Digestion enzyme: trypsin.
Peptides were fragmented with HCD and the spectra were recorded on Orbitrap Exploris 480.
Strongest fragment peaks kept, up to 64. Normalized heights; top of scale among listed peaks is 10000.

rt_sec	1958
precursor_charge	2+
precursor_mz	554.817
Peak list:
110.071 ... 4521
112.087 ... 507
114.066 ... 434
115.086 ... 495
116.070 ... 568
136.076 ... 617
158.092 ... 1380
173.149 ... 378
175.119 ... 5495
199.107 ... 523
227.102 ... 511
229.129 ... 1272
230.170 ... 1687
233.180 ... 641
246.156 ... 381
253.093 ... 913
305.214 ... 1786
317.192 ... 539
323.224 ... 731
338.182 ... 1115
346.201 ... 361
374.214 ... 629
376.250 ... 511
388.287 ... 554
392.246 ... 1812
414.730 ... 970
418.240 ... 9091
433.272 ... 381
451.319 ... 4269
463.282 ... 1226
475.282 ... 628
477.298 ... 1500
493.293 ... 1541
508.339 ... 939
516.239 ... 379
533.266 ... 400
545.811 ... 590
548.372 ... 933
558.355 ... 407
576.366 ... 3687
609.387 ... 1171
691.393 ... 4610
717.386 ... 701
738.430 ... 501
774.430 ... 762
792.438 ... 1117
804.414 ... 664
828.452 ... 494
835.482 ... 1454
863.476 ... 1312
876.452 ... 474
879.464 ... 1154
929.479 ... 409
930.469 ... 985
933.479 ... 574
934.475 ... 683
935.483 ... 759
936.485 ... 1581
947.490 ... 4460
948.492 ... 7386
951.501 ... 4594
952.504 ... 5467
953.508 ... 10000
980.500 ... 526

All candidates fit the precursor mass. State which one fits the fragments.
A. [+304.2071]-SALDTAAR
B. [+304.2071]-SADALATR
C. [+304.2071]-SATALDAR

Final answer: A, [+304.2071]-SALDTAAR.

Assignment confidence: 99%
Ion assignments:
175.119: y1
246.156: y2
317.192: y3
418.240: y4
533.266: y5
717.386: y7
392.246: b1
463.282: b2
576.366: b3
691.393: b4
792.438: b5
863.476: b6
158.092: y1-NH3
229.129: y2-NH3
516.239: y5-NH3
558.355: b3-H2O
774.430: b5-H2O
548.372: a3
835.482: a6
545.811: parent-H2O^2
112.087: immonium R-NH3
305.214: tag ion